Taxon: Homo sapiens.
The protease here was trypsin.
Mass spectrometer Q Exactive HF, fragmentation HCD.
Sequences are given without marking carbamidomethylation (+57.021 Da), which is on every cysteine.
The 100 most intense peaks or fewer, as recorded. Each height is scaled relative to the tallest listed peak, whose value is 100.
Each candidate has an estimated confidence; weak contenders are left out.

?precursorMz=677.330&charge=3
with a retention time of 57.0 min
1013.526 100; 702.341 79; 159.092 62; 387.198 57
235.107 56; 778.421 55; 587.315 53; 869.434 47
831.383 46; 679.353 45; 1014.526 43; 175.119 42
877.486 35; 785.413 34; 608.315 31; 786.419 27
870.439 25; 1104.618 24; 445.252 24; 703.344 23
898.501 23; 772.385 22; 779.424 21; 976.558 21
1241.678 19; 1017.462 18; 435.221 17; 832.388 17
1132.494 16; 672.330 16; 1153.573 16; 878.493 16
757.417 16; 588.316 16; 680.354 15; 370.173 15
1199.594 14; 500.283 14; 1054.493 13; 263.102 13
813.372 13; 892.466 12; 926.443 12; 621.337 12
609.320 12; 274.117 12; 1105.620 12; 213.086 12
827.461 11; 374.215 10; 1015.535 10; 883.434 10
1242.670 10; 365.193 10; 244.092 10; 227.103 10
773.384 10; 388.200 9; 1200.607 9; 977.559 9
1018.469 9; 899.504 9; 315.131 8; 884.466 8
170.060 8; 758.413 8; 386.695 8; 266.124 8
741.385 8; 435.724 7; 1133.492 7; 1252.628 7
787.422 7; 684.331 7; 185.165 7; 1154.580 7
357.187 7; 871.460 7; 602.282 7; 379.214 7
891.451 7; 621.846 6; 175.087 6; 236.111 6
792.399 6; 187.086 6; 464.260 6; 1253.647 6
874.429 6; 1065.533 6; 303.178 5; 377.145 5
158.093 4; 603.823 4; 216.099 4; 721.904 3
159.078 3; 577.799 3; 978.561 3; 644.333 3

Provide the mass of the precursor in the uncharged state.
The expression (m/z − 1.00728) × 3 evaluates to 2028.968 Da.

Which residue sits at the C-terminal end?
Arginine, symbol R.

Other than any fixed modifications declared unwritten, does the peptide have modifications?
None.

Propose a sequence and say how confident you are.
* GELRDTILDWEDSLPDR (fairly confident)

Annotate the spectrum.
| m/z | ion |
|---|---|
| 175.119 | y1 +R |
| 387.198 | y3 +PD |
| 500.283 | y4 +L |
| 587.315 | y5 +S |
| 702.341 | y6 +D |
| 831.383 | y7 +E |
| 1017.462 | y8 +W |
| 1132.494 | y9 +D |
| 672.330 | b6 |
| 785.413 | b7 +I |
| 898.501 | b8 +L |
| 1013.526 | b9 +D |
| 158.093 | y1-NH3 |
| 370.173 | y3-NH3 |
| 684.331 | y6-H2O |
| 813.372 | y7-H2O |
| 159.078 | a2 |
| 644.333 | a6 |
| 757.417 | a7 |
| 213.086 | int. PD |
| 159.092 | immonium W |
| 388.200 | y3 13C |
| 588.316 | y5 13C |
| 703.344 | y6 13C |
| 758.413 | a7 13C |
| 786.419 | b7 13C |
| 787.422 | b7 13C2 |
| 832.388 | y7 13C |
| 899.504 | b8 13C |
| 1014.526 | b9 13C |
| 1015.535 | b9 13C2 |
| 1018.469 | y8 13C |
| 1133.492 | y9 13C |

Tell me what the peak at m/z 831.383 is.
That peak, m/z 831.383, is y7: the last 7 residues (EDSLPDR), charge 1+.

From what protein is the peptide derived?
NAD-dependent protein deacylase sirtuin-6 (SIRT6, Q8N6T7), residues 179 to 195.

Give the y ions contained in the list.
y1, y3, y4, y5, y6, y7, y8 and y9.